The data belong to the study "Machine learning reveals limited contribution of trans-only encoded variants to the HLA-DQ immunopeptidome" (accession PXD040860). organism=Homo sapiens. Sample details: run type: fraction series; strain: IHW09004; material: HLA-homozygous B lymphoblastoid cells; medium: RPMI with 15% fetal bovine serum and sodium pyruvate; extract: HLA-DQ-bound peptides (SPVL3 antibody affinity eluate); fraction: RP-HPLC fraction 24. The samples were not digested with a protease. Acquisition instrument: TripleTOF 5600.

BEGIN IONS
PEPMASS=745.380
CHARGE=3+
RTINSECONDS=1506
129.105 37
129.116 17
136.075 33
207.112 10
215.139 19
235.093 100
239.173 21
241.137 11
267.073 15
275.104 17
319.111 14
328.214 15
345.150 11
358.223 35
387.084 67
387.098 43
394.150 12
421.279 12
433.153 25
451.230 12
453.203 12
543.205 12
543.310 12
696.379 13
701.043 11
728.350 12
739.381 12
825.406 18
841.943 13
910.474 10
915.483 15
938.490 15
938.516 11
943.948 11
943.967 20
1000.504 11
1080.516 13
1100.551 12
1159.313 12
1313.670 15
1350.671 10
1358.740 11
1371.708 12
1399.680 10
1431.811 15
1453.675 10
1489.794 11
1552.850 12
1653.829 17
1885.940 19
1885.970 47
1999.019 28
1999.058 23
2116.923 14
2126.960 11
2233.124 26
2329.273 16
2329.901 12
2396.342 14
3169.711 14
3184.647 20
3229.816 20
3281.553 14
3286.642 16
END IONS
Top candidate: PLKNQDEINKNVMSAFGLTD (fairly confident)
Theoretical neutral mass: 2233.1049 Da
Source protein: Protein TFG (TFG, Q92734)
Position in protein: 170-189
Species: Homo sapiens
Neutral mass: 2233.118 Da
Order taken from the database: P1-Q5, N9-A15, T19-D20
Interpreted peaks: 235.09 [y2], 696.38 [b6], 739.38 [prec-H2O^3+], 825.41 [b7], 841.94 [b15^2+], 915.48 [b16^2+], 938.49 [b8], 943.97 [b17^2+], 1000.50 [b18^2+], 1653.83 [y15]